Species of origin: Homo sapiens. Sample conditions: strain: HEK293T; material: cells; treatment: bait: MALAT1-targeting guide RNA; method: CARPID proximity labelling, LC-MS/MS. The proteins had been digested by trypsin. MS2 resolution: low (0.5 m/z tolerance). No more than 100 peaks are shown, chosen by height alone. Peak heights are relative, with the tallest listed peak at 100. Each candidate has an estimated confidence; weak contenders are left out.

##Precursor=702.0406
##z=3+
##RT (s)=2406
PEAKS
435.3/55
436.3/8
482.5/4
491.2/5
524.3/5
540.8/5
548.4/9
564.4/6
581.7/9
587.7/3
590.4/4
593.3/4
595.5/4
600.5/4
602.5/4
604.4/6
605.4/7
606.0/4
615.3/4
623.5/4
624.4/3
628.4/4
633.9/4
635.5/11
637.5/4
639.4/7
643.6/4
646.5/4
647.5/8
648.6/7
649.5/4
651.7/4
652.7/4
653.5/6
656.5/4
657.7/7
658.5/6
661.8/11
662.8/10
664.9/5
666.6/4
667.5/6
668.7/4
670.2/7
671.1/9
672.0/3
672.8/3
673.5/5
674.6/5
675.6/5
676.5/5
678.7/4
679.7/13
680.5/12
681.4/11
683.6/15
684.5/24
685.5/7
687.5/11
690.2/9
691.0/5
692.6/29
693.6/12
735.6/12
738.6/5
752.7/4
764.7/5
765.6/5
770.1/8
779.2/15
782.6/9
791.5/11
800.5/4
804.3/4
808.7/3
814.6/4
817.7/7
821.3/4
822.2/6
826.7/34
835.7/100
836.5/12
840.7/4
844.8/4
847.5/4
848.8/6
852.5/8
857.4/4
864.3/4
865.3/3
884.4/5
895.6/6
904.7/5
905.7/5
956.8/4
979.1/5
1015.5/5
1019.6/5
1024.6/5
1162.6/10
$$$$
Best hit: ELRPVVETGVELM[Oxidation]SLPYR
Match confidence: 0.99
Modified residues: oxidation on M13
Chemical formula: C93H154N24O29S
Calculated mass: 2103.1034 Da
Precursor error: -1.6 ppm
Bonds covered: 7 of 17
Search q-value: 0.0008
Protein's organism: Homo sapiens
Observed mass: 2103.100 Da
Peptide ends: one end was not made by the enzyme
Assigned peaks:
435.3 y3
436.3 y3+i
548.4 y4
595.5 b5
635.5 y5
661.8 b12^2
735.6 b13^2
779.2 b14^2
782.6 y6
826.7 b15-18^2
835.7 b15^2
895.6 y7
1024.6 y8